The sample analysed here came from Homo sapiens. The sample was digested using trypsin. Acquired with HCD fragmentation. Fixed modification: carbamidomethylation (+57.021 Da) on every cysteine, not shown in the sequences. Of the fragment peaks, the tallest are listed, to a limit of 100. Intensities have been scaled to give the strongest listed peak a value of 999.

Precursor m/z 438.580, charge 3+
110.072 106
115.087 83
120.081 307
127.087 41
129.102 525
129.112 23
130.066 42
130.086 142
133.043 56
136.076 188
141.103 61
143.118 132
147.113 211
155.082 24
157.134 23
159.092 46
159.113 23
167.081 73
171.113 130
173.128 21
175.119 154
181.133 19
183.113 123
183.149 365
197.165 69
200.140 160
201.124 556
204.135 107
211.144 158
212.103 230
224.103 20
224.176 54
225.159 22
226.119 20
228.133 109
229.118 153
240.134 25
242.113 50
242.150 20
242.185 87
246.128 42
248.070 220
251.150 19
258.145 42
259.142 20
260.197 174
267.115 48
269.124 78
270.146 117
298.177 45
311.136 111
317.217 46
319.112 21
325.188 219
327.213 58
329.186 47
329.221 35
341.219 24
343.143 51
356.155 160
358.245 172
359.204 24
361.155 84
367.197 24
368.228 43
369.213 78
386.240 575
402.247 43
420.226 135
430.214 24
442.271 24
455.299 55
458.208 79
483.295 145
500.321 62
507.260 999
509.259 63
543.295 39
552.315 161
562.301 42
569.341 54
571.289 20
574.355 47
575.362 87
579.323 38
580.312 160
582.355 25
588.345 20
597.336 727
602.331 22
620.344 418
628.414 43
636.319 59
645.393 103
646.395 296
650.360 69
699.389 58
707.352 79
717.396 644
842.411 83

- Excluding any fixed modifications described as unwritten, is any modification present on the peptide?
  No, nothing to report.

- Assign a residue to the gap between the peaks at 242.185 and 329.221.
  The spacing of 87.036 matches serine (S), whose residue mass is 87.032.

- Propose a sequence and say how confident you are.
  #1 KISGPNPLSCLK 0.99

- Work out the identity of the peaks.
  {"129.102": "y_1-H2O", "130.086": "y_1-NH3", "133.043": "imm. C(cam)", "147.113": "y_1", "224.103": "int. SGP-H2O", "224.176": "b_2-H2O", "225.159": "b_2-NH3", "240.134": "int. ISG-H2O", "242.113": "int. SGP", "242.150": "b_5(2+)", "242.185": "b_2", "258.145": "int. ISG", "260.197": "y_2", "269.124": "int. GPN", "298.177": "int. PLS", "325.188": "int. NPL", "329.221": "b_3", "343.143": "int. LSC-H2O", "356.155": "int. SGPN", "358.245": "a_4", "359.204": "y_6(2+)", "361.155": "int. LSC", "368.228": "b_4-H2O", "369.213": "b_4-NH3", "386.240": "b_4", "420.226": "y_3", "455.299": "a_5", "458.208": "int. PLSC", "483.295": "b_5", "507.260": "y_4", "569.341": "a_6", "571.289": "int. PLSCL", "579.323": "b_6-H2O", "580.312": "b_6-NH3", "597.336": "b_6", "602.331": "y_5-H2O", "620.344": "y_5", "699.389": "y_6-H2O", "717.396": "y_6"}

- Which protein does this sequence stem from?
  rRNA-processing protein UTP23 homolog (UTP23, Q9BRU9), residues 198 to 209.